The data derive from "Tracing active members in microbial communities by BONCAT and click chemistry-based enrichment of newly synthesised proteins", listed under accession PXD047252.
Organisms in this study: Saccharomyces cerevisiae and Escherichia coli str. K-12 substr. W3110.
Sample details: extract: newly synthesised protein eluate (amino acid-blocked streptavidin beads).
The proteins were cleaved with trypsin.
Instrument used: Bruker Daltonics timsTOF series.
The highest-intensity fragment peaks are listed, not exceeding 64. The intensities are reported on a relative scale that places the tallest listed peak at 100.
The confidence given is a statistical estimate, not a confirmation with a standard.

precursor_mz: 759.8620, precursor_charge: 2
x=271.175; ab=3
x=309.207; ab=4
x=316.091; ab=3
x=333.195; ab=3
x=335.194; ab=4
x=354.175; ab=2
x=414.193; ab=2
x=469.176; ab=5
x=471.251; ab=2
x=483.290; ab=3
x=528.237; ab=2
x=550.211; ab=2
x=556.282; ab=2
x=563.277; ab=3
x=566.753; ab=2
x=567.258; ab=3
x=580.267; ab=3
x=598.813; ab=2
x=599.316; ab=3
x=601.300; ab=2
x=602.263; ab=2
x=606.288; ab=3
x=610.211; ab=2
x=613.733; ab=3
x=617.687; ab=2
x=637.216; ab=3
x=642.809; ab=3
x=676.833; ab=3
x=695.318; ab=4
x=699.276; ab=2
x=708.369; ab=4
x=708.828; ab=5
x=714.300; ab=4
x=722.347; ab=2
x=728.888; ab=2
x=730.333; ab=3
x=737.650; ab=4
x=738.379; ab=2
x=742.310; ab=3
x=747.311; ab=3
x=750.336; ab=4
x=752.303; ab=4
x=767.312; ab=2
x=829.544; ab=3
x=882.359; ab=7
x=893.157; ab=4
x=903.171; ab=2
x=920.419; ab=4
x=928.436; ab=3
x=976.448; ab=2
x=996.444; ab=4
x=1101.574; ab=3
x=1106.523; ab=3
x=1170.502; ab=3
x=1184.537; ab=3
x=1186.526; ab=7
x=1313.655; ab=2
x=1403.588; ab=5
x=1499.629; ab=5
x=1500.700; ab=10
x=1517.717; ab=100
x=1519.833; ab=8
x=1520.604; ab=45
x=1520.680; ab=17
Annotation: none made
Matches: no peptide assigned